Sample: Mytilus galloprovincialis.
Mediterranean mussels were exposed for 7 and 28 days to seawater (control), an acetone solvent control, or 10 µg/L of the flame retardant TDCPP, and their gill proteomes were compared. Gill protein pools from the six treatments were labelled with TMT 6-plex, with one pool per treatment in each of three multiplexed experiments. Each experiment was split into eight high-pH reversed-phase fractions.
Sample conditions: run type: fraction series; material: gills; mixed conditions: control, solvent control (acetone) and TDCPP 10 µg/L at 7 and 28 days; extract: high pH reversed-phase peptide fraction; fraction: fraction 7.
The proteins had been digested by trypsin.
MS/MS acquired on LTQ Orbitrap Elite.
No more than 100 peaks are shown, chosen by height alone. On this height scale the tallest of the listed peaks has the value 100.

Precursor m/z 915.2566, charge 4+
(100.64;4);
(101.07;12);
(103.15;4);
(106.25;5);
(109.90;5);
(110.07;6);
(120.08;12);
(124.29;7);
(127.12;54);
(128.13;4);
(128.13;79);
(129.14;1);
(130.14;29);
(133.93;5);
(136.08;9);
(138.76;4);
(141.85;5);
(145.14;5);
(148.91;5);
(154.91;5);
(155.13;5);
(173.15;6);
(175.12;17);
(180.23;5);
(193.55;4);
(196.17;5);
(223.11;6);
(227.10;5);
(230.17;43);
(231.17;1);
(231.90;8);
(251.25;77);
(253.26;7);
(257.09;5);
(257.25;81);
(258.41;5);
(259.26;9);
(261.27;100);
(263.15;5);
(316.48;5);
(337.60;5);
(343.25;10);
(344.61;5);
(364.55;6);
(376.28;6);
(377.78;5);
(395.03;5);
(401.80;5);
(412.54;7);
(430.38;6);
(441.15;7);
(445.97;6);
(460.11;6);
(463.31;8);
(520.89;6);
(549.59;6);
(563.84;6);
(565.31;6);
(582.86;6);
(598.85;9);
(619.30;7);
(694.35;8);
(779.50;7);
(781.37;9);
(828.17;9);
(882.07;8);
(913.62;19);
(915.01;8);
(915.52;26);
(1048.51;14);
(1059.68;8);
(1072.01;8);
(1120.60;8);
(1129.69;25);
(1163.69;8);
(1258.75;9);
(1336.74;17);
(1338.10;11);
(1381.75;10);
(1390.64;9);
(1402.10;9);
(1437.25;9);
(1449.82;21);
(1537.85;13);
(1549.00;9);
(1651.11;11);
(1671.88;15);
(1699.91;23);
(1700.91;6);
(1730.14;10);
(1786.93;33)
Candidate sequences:
1. (+229.16)-IK(+229.16)NVTDQSTGQQLSYSLGDK(+229.16)LEVFGSR, probability 90%
Mods: a TMT 6/10/11-plex tag on the N-terminus, a TMT 6/10/11-plex tag on K2 and a TMT 6/10/11-plex tag on K20 | Theoretical neutral mass: 3656.9982 Da | Precursor error: -0.3 ppm | Matched intensity: 37% | Bonds covered: 11 of 26 | Organism: Mytilus galloprovincialis | Measured neutral mass: 3656.997 Da
Peak assignments: 175.12 [y1] | 565.31 [y5] | 694.35 [y6] | 582.86 [y8++] | 1336.74 [y10] | 1449.82 [y11] | 1699.91 [y13] | 1786.93 [y14] | 343.25 [b1] | 913.62 [b4] | 1129.69 [b6] | 101.07 [immonium Q] | 120.08 [immonium F] | 136.08 [immonium Y] | 230.17 [tag ion] | 127.12 [reporter ion] | 128.13 [reporter ion] | 128.13 [reporter ion] | 129.14 [reporter ion] | 130.14 [reporter ion] | 231.17 [tag ion 13C] | 1700.91 [y13 13C]